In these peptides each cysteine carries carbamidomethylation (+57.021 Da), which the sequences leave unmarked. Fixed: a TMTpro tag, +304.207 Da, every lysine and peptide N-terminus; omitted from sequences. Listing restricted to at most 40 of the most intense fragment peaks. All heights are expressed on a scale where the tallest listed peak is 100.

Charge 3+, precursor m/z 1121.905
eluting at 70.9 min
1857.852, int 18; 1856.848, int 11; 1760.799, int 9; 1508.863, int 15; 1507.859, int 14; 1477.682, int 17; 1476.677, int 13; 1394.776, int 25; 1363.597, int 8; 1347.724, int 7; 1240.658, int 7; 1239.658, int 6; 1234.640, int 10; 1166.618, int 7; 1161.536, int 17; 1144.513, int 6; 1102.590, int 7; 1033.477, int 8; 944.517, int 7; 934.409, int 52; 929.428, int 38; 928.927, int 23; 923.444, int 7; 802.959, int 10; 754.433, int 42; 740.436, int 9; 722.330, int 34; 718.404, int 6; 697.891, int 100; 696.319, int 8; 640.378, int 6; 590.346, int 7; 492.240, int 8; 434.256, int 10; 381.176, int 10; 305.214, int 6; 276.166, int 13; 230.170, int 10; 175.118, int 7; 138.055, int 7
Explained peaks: 175.118 (y1+), 276.166 (y2+), 492.240 (y4+), 722.330 (y6+), 934.409 (y8+), 1033.477 (y9+), 1161.536 (y10+), 1363.597 (y12+), 1476.677 (y13+), 1856.848 (y17+), 928.927 (y17++), 434.256 (b1+), 590.346 (b3+), 718.404 (b4+), 640.378 (b6++), 1394.776 (b7+), 697.891 (b7++), 1507.859 (b8+), 754.433 (b8++), 802.959 (b9++), 944.517 (b12++), 1144.513 (y10-NH3+), 381.176 (int(PPAD)), 305.214 (tag ion), 929.428 (y17++ 13C), 1477.682 (y13+ 13C), 1508.863 (b8+ 13C), 1857.852 (y17+ 13C)
Putative peptide: EGVQKEDIPPADLSDQVPDTESETR
Chance of being right: 0.99
Modifications: only the fixed ones
Chemical formula: C130[13C]14H233N33[15N]4O54
Cleavages seen: 16 of 24
Protein's organism: Homo sapiens
Precursor neutral mass: 3362.693 Da

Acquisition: Source species: Homo sapiens. Proteolysis was carried out with trypsin. Instrument and fragmentation method: Orbitrap Exploris 480, HCD.